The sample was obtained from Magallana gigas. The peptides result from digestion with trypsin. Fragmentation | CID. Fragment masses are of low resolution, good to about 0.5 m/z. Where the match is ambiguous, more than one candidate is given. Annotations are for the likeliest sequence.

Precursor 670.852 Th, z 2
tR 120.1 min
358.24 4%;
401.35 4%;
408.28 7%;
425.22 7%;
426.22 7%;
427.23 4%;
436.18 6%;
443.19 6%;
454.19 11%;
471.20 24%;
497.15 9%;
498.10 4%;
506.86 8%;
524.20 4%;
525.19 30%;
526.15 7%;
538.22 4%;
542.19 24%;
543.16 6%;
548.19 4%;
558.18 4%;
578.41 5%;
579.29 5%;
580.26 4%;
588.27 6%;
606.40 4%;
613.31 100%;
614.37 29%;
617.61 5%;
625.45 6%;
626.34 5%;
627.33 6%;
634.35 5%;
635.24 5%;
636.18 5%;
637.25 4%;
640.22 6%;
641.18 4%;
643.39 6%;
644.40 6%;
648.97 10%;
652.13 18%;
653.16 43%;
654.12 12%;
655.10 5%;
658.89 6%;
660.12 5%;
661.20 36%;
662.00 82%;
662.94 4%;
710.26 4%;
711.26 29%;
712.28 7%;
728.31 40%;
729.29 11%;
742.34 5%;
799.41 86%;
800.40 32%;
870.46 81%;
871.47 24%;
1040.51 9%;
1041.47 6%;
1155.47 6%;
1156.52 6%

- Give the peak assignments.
  b4 = 358.24; y3 = 401.35; a5 = 443.19; b5-NH3 = 454.19; b5 = 471.20; b6-H2O = 524.20; b6-NH3 = 525.19; b6-NH3 iso1 = 526.15; b6 = 542.19; b6 iso1 = 543.16; y5 = 613.31; y5 iso1 = 614.37; prec-H2O(2+) = 662.00; b7-H2O = 710.26; b7-NH3 = 711.26; b7-NH3 iso1 = 712.28; b7 = 728.31; b7 iso1 = 729.29; y6 = 799.41; y6 iso1 = 800.40; y7 = 870.46; y7 iso1 = 871.47; y9 = 1040.51; y9 iso1 = 1041.47

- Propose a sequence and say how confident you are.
  NADGLAWPDIIR 99%

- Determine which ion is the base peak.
  The m/z 613.31 peak is y5, meaning the last 5 residues (PDIIR), charge 1+.